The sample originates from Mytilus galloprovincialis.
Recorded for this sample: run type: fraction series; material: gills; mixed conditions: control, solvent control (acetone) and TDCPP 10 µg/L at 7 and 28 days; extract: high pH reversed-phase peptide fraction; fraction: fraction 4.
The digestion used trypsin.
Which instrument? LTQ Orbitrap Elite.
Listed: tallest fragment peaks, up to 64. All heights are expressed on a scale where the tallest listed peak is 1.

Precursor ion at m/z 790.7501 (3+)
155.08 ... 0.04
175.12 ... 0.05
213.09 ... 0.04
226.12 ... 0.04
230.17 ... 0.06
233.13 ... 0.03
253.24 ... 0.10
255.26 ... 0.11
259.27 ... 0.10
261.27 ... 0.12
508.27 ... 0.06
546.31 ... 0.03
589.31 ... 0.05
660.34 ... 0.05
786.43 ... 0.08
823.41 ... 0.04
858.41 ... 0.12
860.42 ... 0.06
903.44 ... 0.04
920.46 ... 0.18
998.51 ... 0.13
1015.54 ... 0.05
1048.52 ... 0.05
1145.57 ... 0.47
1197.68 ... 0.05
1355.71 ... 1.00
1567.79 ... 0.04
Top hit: [TMT6plex]-SQTTRPDPIPGAPYAGASAQR 0.99
Modified residues: a TMT 6/10/11-plex tag on the N-terminus; Calculated mass: 2369.2291 Da; Mass error: -0.2 ppm; Bonds covered: 10 of 20; From protein: LTD domain-containing protein (MGAL_10B025541, A0A8B6BUK4); Residues: 1012-1032; Species: Mytilus galloprovincialis; Observed mass: 2369.228 Da; Order not shown by the fragments: S1-T3, T4-R5, P6-D7, P8-I9, G11-A12, G16-Q20
Labelled peaks:
| m/z | ion |
|---|---|
| 1355.71 | y14 |
| 1145.57 | y12 |
| 920.46 | y9 |
| 998.51 | b7-NH3 |
| 786.43 | b5-NH3 |
| 230.17 | tag ion |
| 508.27 | b7++ |
| 175.12 | y1 |
| 1048.52 | y11 |
| 660.34 | y7 |
| 589.31 | y6 |
| 1015.54 | b7 |
| 226.12 | PGA internal |
| 155.08 | PG internal |
| 1567.79 | y16 |
| 213.09 | PD internal |
| 823.41 | y8 |
| 903.44 | y9-NH3 |
| 546.31 | b3 |